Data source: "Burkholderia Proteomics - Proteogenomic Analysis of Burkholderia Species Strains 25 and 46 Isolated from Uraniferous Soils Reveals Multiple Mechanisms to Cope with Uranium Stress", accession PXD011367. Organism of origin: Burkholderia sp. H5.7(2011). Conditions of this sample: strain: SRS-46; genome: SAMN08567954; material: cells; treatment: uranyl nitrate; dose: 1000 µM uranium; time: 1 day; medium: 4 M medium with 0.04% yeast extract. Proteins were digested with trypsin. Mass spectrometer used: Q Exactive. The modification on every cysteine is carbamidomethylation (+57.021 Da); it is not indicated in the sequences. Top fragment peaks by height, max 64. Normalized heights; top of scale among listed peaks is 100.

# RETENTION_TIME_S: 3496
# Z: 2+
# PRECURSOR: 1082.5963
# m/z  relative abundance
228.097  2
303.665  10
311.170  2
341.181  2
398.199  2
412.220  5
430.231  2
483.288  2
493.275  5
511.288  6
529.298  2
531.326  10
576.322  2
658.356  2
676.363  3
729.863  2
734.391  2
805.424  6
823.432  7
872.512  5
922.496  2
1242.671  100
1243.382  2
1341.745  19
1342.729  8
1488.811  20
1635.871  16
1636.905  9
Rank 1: AVTGSLFFVPSADLLDALATR - 90%
Molecular formula: C99H158N24O30 | Monoisotopic mass: 2163.1576 Da | Precursor mass error: +9.5 ppm | Matched intensity: 80% | Backbone bonds with an ion: 6 of 20 | Precursor neutral mass: 2163.178 Da | Order not fixed by the main ion series: A1-L6, P10-D13, L14-D16, A17-R21
Fragment assignments:
mz,ion
531.326,y(5)
872.512,y(8)
1242.671,y(12)
1341.745,y(13)
1488.811,y(14)
1635.871,y(15)
529.298,b(6)
676.363,b(7)
823.432,b(8)
922.496,b(9)
311.170,b(4)-H2O
398.199,b(5)-H2O
511.288,b(6)-H2O
658.356,b(7)-H2O
805.424,b(8)-H2O